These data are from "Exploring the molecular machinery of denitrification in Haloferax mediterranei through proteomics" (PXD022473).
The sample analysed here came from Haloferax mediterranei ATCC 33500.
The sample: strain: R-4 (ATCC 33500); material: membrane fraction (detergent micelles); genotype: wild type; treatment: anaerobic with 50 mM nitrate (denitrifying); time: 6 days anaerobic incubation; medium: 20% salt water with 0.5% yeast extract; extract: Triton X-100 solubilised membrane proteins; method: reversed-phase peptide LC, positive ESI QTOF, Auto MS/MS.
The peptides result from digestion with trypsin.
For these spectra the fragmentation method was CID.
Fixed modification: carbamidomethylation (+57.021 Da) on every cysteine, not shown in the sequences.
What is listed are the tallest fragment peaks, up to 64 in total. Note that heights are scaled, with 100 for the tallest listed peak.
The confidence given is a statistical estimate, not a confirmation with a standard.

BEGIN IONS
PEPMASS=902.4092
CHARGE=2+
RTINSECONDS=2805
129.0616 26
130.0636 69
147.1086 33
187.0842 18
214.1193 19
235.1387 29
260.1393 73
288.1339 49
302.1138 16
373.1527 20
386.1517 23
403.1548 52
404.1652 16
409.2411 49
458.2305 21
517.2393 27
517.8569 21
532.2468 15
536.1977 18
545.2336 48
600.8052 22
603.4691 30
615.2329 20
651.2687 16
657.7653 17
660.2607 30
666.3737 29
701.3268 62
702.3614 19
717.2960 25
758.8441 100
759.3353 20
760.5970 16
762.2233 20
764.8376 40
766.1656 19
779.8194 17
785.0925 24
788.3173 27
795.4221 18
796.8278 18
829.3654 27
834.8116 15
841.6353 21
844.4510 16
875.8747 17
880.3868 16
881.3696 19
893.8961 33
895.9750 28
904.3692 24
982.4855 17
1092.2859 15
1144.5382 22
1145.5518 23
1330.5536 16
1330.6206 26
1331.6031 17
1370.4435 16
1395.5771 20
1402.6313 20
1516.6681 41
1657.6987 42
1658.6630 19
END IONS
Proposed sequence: TWDAADYEGEKEYVK
Confidence in the match: 0.99
Formula: C81H114N18O29 | Backbone bonds with an ion: 10 of 14 | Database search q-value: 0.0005 | Protein's organism: Haloferax mediterranei | Order not fixed by the main ion series: T1-W2, Y7-G9, K11-E12
Peak annotations: 260.1393 = a2 | 288.1339 = b2 | 302.1138 = internal-WD | 373.1527 = internal-WDA | 403.1548 = b3 | 409.2411 = y3 | 517.2393 = a5 | 545.2336 = b5 | 660.2607 = b6 | 666.3737 = y5 | 701.3268 = y12 2+ | 758.8441 = y13 2+ | 779.8194 = b13 2+ | 795.4221 = y6 | 829.3654 = b14 2+ | 893.8961 = p-NH3 2+ | 1144.5382 = y9 | 1330.6206 = y11 | 1395.5771 = b12 | 1516.6681 = y13 | 1657.6987 = b14